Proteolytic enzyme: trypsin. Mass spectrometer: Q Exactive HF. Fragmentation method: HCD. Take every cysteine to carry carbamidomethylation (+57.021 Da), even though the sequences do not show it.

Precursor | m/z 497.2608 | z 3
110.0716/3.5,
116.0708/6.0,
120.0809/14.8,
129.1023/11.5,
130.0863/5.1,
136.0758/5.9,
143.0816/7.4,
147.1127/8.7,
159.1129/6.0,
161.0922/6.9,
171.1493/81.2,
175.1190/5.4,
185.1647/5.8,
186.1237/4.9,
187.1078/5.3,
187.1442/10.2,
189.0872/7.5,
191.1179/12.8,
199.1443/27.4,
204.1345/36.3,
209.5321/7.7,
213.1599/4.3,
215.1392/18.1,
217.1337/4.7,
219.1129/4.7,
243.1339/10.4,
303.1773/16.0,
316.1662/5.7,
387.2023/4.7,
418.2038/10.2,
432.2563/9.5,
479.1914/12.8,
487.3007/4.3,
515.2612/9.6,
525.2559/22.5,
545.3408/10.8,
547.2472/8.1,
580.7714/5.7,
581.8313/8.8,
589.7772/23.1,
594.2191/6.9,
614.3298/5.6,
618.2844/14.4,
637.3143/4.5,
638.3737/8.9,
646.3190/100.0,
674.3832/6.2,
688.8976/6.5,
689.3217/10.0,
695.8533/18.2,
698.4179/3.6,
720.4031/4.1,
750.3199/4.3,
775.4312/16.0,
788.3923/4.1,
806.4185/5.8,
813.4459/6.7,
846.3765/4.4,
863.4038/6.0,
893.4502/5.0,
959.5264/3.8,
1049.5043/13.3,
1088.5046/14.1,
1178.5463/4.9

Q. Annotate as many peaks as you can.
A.
y1-H2O+: 129.1023
y1-NH3+: 130.0863
y1+: 147.1127
a2+: 171.1493
internal VL-CO: 185.1647
y2-H2O+: 186.1237
y2-NH3+: 187.1078
b2+: 199.1443
y2+: 204.1345
internal VL: 213.1599
internal LE-CO: 215.1392
internal LE: 243.1339
y4+: 479.1914
y9++: 525.2559
y10-H2O++: 580.7714
y10++: 589.7772
y5+: 594.2191
y11-H2O++: 637.3143
y11++: 646.3190
y12++: 695.8533
y6+: 750.3199
y7-NH3+: 846.3765
y7+: 863.4038
y9+: 1049.5043
y10+: 1178.5463

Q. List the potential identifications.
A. VVLESVLRN(deam)CDGK, probability 0.99

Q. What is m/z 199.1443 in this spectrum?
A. m/z 199.1443 is assigned as b2+, that is, the first 2 residues (VV), charge 1+.

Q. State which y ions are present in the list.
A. y1, y2, y4, y5, y6, y7, y9, y10, y11 and y12.

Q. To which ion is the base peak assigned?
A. The signal at m/z 646.3190 corresponds to y11++, namely the last 11 residues (LESVLRNCDGK), charge 2+.

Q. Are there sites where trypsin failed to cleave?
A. Missed after R8; count 1.